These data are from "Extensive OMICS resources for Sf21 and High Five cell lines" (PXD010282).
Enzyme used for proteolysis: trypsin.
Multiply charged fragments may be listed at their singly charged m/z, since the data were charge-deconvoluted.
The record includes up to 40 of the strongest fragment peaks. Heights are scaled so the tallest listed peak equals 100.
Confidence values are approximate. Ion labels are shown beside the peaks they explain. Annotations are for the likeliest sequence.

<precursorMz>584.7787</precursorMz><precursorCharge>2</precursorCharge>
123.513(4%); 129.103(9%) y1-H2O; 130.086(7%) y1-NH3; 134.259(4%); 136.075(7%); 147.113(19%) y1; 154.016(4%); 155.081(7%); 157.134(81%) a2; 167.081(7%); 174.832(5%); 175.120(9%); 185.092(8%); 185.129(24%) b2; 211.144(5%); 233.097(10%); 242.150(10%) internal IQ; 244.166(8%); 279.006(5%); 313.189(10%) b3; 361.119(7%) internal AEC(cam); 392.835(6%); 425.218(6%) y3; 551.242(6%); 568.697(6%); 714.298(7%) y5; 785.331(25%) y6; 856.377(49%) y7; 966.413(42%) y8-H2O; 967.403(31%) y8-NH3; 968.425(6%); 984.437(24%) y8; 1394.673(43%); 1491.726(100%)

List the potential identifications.
AIQAAEC(cam)MFK
Confidence: 99%
Other candidates: nothing close

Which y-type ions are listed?
y1, y3, y5, y6, y7 and y8.

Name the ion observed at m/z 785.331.
Identity of m/z 785.331: y6 - the last 6 residues (AECMFK), charge 1+.

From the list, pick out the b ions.
b2 and b3.

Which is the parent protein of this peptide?
mitogen-activated protein kinase kinase kinase (LOC118265171, A0A9R0EH34, Spodoptera frugiperda), residues 436 to 445 (not unique: other genes encoding it, 2).